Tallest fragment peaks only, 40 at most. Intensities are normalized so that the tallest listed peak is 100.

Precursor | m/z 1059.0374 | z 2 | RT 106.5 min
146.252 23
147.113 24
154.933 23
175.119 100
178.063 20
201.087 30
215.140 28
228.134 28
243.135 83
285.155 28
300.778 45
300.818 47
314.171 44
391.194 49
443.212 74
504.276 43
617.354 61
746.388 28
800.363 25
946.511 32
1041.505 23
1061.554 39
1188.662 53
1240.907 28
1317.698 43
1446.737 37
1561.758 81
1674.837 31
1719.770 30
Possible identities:
1) LEAELDEEKNTVELLTDR, 0.99
Mods: none | Formula: C89H149N23O36 | Calculated mass: 2116.0536 Da | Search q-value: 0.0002 | Order not shown by the fragments: L1-E2, K9-N10, T11-E13, T16-D17
Ions assigned:
mz,ion
175.119,y1
201.087,int. EA
215.140,a2
243.135,b2
314.171,b3
391.194,y3
443.212,b4
504.276,y4
617.354,y5
800.363,b7
946.511,y8
1188.662,y10
1317.698,y11
1446.737,y12
1561.758,y13
1674.837,y14

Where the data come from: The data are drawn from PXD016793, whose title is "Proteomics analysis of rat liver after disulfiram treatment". Sample: Rattus norvegicus. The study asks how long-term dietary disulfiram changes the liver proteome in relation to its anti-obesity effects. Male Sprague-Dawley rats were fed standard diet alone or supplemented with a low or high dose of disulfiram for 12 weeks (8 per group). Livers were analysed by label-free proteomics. The sample was digested using trypsin. Spectra were recorded on Q Exactive using HCD fragmentation.